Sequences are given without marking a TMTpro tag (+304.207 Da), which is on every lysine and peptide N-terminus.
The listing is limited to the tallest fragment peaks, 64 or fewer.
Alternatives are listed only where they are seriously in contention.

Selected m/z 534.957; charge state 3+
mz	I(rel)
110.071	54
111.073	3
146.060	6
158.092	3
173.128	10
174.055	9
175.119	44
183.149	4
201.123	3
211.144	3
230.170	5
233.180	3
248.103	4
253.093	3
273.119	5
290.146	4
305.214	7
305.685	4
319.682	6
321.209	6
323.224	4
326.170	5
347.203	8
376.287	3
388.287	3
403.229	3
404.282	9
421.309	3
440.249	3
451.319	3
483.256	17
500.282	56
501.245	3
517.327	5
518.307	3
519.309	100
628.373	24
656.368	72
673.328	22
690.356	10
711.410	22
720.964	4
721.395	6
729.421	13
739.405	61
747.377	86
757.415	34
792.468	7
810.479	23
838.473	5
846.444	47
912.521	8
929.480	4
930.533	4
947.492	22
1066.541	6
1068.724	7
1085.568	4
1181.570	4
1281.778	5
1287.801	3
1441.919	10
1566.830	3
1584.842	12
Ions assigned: imm(H) (110.071), imm(H) isotope (111.073), y1-17 (158.092), int(TV-28) (173.128), y1 (175.119), int(PL-28) (183.149), int(TV) (201.123), int(PL) (211.144), int(GW[Trp->Kynurenin]) (248.103), int(DH) (253.093), y2-17 (273.119), y2 (290.146), tag ion (305.214), b3-18(2+) (319.682), int(PLD) (326.170), a1 (376.287), y3 (403.229), b1 (404.282), y4-17 (483.256), y4 (500.282), b2 (519.309), a3 (628.373), b3 (656.368), y5-17 (673.328), y5 (690.356), a4 (729.421), b4-18 (739.405), y6 (747.377), b4 (757.415), b5-18 (838.473), y7 (846.444), y8-18 (929.480), y8 (947.492), y9-18 (1066.541), b7-18 (1085.568), y10-18 (1181.570)
Potential peptides:
1. VDHTVGW[Trp->Kynurenin]PLDR (90%)
Cleavages seen: 10 of 10
Protein: Electron transfer flavoprotein-ubiquinone oxidoreductase, mitochondrial (Etfdh, Q921G7)
Organism: Mus musculus
Neutral mass: 1601.849 Da
Residues the ladder does not order: none

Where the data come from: Organism of origin: Mus musculus. Experimental condition: strain: C57BL/6J; genotype: wild type; mixed in run: ages 6, 15, 24 and 30 months. The peptides result from digestion with trypsin. These spectra were measured on Orbitrap Fusion Lumos.